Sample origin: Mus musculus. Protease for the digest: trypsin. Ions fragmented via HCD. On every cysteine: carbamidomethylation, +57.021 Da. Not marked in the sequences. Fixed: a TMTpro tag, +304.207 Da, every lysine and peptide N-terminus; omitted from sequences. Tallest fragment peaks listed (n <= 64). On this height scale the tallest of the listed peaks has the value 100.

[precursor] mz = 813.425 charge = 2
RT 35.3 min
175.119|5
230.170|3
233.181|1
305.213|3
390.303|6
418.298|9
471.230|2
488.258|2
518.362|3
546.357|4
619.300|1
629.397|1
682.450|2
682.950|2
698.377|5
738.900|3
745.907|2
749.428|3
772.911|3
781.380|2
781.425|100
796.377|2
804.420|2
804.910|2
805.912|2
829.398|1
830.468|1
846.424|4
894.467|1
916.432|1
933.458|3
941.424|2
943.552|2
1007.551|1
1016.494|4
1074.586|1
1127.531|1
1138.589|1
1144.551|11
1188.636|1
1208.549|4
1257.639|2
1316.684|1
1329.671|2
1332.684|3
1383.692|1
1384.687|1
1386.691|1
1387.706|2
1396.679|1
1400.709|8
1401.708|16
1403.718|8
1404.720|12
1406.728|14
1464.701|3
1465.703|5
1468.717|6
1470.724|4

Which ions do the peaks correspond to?
175.119 (y1 +R); 488.258 (y4 +NQA); 619.300 (y5 +M); 846.424 (y7 +NL); 933.458 (y8 +S); 1208.549 (y10 +QM(+15.99)); 418.298 (b1 +I); 546.357 (b2 +Q); 894.467 (b5 +M(+15.99)SN); 1007.551 (b6 +L); 1138.589 (b7 +M); 471.230 (y4-NH3); 829.398 (y7-NH3); 916.432 (y8-NH3); 1016.494 (y9-CH4SO); 1144.551 (y10-CH4SO); 629.397 (b3-CH4SO); 830.468 (b5-CH4SO); 943.552 (b6-CH4SO); 1074.586 (b7-CH4SO); 1188.636 (b8-CH4SO); 390.303 (a1); 518.362 (a2); 781.425 (precursor-CH4SO++); 804.420 (precursor-H2O++); 804.910 (precursor-NH3++); 305.213 (cleaved tag)

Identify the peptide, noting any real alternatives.
IQM(+15.99)SNLMNQAR, 0.99

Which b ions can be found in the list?
b1, b2, b5, b6 and b7.